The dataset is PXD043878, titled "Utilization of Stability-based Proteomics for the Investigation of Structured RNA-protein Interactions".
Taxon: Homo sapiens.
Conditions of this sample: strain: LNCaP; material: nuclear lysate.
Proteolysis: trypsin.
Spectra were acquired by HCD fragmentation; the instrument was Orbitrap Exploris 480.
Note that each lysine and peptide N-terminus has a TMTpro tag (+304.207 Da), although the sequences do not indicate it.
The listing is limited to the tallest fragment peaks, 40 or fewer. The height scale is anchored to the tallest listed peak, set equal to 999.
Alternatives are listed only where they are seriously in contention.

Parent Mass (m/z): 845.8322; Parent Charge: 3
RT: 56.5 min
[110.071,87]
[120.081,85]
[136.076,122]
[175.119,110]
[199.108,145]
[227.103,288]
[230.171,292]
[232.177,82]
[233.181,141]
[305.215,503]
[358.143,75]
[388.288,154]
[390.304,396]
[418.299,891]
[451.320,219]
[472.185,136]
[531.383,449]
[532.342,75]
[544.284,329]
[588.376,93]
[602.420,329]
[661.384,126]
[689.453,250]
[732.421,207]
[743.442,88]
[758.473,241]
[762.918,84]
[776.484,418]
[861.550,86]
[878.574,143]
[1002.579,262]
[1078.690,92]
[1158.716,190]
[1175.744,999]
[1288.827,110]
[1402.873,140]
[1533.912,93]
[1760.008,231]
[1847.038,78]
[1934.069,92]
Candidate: IIASSPEMNLPTVSALRK, 0.99
Modifications: only the fixed ones
Monoisotopic mass: 2534.4751 Da
Matched intensity: 78%
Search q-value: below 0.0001
Protein match: Pyrroline-5-carboxylate reductase 2 (PYCR2, Q96C36)
Neutral mass: 2534.475 Da
Residues the ladder does not order: P6-E7, T12-V13, S14-R17
Identified fragments:
mz,ion
451.32,y1
878.57,y5
1078.69,y7
1175.74,y8
588.38,y8²⁺
1288.83,y9
1402.87,y10
1533.91,y11
1760.01,y13
1847.04,y14
1934.07,y15
418.30,b1
531.38,b2
602.42,b3
689.45,b4
776.48,b5
1002.58,b7
861.55,y5-NH3
1158.72,y8-NH3
758.47,b5-H2O
390.30,a1
199.11,int(PT)
227.10,int(PE)
358.14,int(PEM)
472.19,int(PEMN)
305.22,intact tag